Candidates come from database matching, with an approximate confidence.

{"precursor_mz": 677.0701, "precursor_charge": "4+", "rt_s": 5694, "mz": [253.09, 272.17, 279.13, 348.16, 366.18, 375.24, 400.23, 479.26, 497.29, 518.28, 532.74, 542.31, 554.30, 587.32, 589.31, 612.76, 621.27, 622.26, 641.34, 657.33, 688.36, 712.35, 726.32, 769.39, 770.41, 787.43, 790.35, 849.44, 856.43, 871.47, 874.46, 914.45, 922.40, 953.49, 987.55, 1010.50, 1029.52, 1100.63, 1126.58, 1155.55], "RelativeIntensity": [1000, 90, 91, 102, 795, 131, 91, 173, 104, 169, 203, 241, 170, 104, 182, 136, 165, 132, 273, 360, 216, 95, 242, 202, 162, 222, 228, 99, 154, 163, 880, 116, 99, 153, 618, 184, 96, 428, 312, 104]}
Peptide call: (+42.01)-RDDDGALHAAC(+57.02)QVQPSATLDAAQPR
Certainty: very strong
Share of listed intensity explained: 26%
Cleavages seen: 12 of 24
Protein's organism: Homo sapiens
Matched peaks: 272.17 (y2), 400.23 (y3), 542.31 (y5), 657.33 (y6), 770.41 (y7), 871.47 (y8), 1029.52 (y10), 1126.58 (y11), 922.40 (b8), 532.74 (b10^2), 612.76 (b11^2), 726.32 (b13^2), 790.35 (b14^2)

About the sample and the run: Derived from Homo sapiens. Experimental condition: material: omental adipose tissue; method: label-free, Q Exactive. Enzymatic digestion was performed using trypsin. The technique used to fragment the peptides was HCD.